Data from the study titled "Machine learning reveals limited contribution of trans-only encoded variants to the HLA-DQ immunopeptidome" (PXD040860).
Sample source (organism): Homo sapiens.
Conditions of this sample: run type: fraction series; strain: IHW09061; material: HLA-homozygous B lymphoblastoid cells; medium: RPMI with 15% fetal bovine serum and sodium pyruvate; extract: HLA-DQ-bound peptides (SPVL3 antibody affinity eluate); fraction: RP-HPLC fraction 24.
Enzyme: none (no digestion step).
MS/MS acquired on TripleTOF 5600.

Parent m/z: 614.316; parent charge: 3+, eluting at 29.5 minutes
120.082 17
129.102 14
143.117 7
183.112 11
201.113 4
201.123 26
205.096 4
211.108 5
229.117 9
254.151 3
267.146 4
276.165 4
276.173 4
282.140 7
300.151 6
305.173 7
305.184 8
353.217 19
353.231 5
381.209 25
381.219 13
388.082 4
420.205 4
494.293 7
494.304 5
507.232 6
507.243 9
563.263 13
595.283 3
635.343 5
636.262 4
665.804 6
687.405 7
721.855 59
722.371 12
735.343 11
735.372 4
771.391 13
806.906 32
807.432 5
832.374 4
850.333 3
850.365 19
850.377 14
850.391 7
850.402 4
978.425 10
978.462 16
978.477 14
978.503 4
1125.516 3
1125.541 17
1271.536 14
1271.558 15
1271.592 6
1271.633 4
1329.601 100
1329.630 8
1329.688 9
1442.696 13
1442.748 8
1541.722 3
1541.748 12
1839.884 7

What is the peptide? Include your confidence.
- EVAVIGFFKDVESDSAK 0.99

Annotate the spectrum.
  721.855 y13++
  806.906 y15++
  201.123 a2
  381.209 b4-H2O
  1125.541 y10
  120.082 immonium F
  129.102 y1-H2O
  978.477 y9
  850.377 y8
  563.263 y10++
  1442.696 y13
  771.391 y14++
  1541.748 y14
  735.343 y7
  507.243 y5
  229.117 b2
  305.184 y3
  1329.630 y12
  494.293 b5-H2O
  282.140 b3-H2O
  300.151 b3
  211.108 b2-H2O
  205.096 internal-GF
  420.205 y4
  832.374 y8-H2O